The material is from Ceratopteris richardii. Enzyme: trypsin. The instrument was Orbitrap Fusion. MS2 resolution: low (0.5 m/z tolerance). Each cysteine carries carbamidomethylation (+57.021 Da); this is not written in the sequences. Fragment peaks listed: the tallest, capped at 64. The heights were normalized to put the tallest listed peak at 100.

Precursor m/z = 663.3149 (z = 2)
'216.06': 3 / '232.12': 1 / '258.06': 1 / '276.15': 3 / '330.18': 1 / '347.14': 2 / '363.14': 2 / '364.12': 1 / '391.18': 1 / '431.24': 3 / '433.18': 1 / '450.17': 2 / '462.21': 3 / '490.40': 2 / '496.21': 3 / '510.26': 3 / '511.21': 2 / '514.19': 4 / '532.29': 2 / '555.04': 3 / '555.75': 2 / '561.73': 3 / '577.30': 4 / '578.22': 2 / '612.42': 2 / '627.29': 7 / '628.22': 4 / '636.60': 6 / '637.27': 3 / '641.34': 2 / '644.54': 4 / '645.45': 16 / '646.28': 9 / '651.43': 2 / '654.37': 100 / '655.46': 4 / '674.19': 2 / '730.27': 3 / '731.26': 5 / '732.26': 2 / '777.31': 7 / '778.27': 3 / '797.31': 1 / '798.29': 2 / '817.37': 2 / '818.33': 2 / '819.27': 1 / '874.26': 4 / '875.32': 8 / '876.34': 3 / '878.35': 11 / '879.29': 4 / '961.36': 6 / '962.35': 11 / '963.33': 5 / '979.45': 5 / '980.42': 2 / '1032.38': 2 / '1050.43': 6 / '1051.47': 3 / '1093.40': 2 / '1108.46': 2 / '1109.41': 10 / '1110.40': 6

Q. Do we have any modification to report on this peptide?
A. None.

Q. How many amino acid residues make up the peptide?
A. 12 amino acid residues.

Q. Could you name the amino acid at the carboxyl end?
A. K (lysine).

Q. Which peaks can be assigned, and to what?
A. y3 +DEK at 391.18, y4 +A at 462.21, y5 +D at 577.30, y7 +LS at 777.31, y8 +T at 878.35, y9 +T at 979.45, y9-H2O at 961.36, y9-NH3 at 962.35, b4-NH3 at 431.24, b7-H2O at 731.26, parent-H2O++ at 654.37, y5 isotope at 578.22, y7 isotope at 778.27, y8 isotope at 879.29, y9-NH3 isotope at 963.33, y9 isotope at 980.42

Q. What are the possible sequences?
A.
  QFATTLSDADEK, almost certain